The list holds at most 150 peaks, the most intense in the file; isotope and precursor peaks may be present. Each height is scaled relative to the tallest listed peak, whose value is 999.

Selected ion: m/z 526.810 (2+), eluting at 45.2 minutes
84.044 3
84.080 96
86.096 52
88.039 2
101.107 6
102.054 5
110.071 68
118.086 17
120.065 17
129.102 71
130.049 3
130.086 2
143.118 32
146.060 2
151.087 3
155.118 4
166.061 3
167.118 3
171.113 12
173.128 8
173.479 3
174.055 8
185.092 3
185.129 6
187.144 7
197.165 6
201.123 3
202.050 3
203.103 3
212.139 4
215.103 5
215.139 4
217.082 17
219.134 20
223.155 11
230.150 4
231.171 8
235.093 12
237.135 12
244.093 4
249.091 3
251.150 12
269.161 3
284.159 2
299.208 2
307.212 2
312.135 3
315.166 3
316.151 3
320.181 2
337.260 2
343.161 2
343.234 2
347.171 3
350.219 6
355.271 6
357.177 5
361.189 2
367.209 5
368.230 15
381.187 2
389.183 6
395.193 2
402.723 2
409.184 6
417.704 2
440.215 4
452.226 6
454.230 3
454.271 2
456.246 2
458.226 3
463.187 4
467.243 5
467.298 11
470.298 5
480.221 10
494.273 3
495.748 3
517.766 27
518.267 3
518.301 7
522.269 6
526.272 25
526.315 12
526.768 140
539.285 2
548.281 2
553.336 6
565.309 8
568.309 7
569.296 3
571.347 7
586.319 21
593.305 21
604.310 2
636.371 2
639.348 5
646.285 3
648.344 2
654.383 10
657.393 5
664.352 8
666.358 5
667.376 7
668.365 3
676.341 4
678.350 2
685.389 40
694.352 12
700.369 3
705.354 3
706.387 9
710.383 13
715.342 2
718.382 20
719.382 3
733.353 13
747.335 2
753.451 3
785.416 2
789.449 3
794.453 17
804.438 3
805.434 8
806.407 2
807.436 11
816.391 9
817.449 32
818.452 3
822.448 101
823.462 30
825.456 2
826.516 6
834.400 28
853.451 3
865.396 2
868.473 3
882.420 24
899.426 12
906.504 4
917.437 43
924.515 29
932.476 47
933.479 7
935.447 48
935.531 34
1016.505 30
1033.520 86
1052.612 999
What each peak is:
y1	118.09
y2	231.17
y3	368.23
y4	467.30
y6	639.35
y7	710.38
y8	823.46
y9	924.52
b2	230.15
b3	343.23
b6	586.32
b7	685.39
b8	822.45
b9	935.53
y3-H2O	350.22
y9-H2O	906.50
b2-H2O	212.14
b5-NH3	454.27
b6-H2O	568.31
b6-NH3	569.30
b7-H2O	667.38
b7-NH3	668.37
b8-H2O	804.44
b8-H2O(2+)	402.72
a1	101.11
a7	657.39
a8	794.45
precursor-NH3(2+)	518.30
precursor	1052.61
immonium K-NH3	84.08
immonium L/I	86.10
immonium D	88.04
immonium H	110.07
Leading candidate: KTLAGDVHIV
Confidence: 99%
Calculated monoisotopic mass: 1051.6026 Da
Explained intensity: 57%
Protein match: Vacuolar protein sorting-associated protein 29 (VPS29, Q9UBQ0)
Residues: 50-59
Species: Homo sapiens
Probable co-eluting peptide: KLLDTM[Oxidation]VDT (2+), giving y1 120.07, y2 235.09, b3 355.27, b4 470.30, b5 571.35, b6 718.38, b7 817.45, b8 932.48

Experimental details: The sample was sourced from Homo sapiens. Sample details: run type: fraction series; strain: SK-N-MC expressing HLA-A*02:01; material: cells; health: Ewing sarcoma; treatment: untreated; extract: HLA class I peptides (bb7.2 immunoprecipitation); fraction: 9. Peptides analyzed as is, no protease digest. The instrument in this experiment was Orbitrap Fusion.